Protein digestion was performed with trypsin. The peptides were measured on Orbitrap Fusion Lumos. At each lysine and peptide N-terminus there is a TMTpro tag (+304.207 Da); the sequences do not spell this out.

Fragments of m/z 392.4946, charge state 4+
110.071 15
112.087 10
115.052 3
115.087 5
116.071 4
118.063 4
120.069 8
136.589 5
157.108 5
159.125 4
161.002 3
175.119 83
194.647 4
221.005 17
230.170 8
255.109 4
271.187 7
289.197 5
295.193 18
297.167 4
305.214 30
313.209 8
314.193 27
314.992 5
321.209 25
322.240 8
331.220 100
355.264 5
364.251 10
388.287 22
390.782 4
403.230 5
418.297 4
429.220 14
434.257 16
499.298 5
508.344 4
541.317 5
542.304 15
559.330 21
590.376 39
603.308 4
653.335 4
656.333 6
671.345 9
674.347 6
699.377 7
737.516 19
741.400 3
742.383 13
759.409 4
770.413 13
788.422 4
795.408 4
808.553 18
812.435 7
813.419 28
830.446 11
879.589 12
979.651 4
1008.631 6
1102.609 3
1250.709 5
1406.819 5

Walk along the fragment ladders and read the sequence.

Precursor: m/z 392.4946; charge: 4+; neutral mass: 1565.949 Da.

y series from the C-terminal end, starting value H2O + H+ (19.018):
y1 175.119: +156.101 = R
y2 331.220: +156.101 = R
y4 559.330: +228.110 = possibly D + L/I, or E + V, or M + P
y6 759.409: +200.079 = possibly A + E, or C + P
y7 830.446: +71.037 = A
Mass difference, last y ion to MH+: 736.51 = K(+304.21) with the terminal +304.21

b ions, from the N-terminus, starting at a proton (1.007):
b1 737.516: +736.509 = K(+304.21) with the terminal +304.21
b2 808.553: +71.037 = A
b3 879.589: +71.036 = A
b4 1008.631: +129.042 = E

Reading, N- to C-terminus: KAAE<228.110>RR (unresolved stretches are given as masses).

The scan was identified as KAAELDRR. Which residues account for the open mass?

LD weighs 228.111, for the gap of 228.110.
Its calculated mass is 1565.950 Da, and the precursor gives 1565.949.

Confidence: secure, 99%
Ions assigned:
- 175.12: y1
- 331.22: y2
- 559.33: y4
- 759.41: y6
- 830.45: y7
- 737.52: b1
- 808.55: b2
- 879.59: b3
- 1008.63: b4
- 157.11: y1-18
- 313.21: y2-18
- 314.19: y2-17
- 429.22: y3-17
- 541.32: y4-18
- 542.30: y4-17
- 671.35: y5-17
- 741.40: y6-18
- 742.38: y6-17
- 812.44: y7-18
- 813.42: y7-17
- 112.09: R-17 immonium
- 305.21: intact tag